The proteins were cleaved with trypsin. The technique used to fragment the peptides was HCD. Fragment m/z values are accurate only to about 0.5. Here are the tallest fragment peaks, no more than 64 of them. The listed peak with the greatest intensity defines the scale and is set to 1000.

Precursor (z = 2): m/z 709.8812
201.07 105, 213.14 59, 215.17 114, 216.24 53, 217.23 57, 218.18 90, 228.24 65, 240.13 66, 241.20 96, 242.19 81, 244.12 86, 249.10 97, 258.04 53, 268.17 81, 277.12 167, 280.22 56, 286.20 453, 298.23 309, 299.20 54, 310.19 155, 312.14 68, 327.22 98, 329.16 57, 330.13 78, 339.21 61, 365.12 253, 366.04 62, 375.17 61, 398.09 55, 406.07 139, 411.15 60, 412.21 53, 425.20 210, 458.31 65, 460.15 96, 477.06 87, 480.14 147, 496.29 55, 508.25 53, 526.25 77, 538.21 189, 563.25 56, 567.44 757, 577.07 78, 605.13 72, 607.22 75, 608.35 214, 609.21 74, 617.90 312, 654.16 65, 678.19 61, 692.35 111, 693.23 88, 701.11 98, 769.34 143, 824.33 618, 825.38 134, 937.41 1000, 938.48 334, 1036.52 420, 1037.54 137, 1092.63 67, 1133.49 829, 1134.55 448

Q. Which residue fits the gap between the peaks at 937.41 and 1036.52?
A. Gap 99.11: valine (V), residue mass 99.07.

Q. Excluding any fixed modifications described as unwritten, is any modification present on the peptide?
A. Modifications to report: none.

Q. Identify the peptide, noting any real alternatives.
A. AITPVIDTQDFAK
Conf.: 99%

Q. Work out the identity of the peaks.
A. 218.18 y2, 480.14 y4, 608.35 y5, 824.33 y7, 937.41 y8, 1036.52 y9, 1133.49 y10, 567.44 y10++, 617.90 y11++, 286.20 b3, 201.07 y2-NH3, 268.17 b3-H2O, 258.04 a3, 365.12 y3 or b4-H2O, 692.35 b7-H2O or y6-NH3, 701.11 precursor-H2O++, 609.21 y5 isotope, 825.38 y7 isotope, 938.48 y8 isotope, 1134.55 y10 isotope

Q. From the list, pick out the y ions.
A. y2, y4, y5, y7, y8, y9, y10 and y11.